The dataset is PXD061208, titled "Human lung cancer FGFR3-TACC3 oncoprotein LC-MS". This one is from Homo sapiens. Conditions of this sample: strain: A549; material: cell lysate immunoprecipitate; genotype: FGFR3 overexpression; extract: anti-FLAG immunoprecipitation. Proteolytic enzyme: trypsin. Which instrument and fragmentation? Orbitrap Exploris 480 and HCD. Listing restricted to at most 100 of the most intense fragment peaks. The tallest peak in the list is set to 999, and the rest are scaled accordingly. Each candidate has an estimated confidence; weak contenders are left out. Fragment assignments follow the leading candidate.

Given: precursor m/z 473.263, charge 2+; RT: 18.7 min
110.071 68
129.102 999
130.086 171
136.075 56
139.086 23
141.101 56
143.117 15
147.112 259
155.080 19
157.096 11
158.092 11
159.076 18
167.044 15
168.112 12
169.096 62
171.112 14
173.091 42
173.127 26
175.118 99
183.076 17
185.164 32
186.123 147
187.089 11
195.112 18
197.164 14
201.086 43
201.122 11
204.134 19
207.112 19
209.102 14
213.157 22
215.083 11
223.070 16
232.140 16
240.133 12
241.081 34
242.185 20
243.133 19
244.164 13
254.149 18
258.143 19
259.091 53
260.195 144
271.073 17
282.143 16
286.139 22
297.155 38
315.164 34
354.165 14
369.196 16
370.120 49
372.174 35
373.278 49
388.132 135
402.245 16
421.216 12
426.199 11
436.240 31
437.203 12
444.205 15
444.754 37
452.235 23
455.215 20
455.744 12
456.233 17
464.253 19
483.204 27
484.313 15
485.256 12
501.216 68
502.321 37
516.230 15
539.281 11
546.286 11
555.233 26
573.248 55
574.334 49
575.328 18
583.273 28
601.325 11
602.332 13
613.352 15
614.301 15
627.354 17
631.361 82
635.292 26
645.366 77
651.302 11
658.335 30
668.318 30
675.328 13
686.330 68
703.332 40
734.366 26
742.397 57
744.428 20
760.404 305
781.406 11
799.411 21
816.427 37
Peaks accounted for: y1 147.112, y2 260.195, y3 373.278, y4 502.321, y5 631.361, y6 760.404, y7^2 444.754, b2 186.123, b3 315.164, b4 444.205, b5 573.248, b6 686.330, b7 799.411, y1-H2O 129.102, y1-NH3 130.086, y2-H2O 242.185, y4-H2O 484.313, y5-H2O 613.352, y6-H2O 742.397, y7-NH3^2 436.240, b2-H2O 168.112, b2-NH3 169.096, b3-H2O 297.155, b4-H2O 426.199, b5-H2O 555.233, b6-H2O 668.318, b7-H2O 781.406, a6 658.335, parent-H2O^2 464.253, internal-EEI-H2O 354.165, internal-EEE-H2O 370.120, internal-EEI 372.174, internal-EEE 388.132, internal-EEIL 485.256, internal-EEEI 501.216, internal-KEEE 516.230
Putative peptide: GKEEEILK
Confidence in the match: 99%
Calculated monoisotopic mass: 944.5179 Da; Intensity explained: 67%; Backbone bonds with an ion: 7 of 7; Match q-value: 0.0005; Protein: Ribonucleases P/MRP protein subunit POP1 (POP1, Q99575); Measured neutral mass: 944.511 Da; Stretches of unproven order: none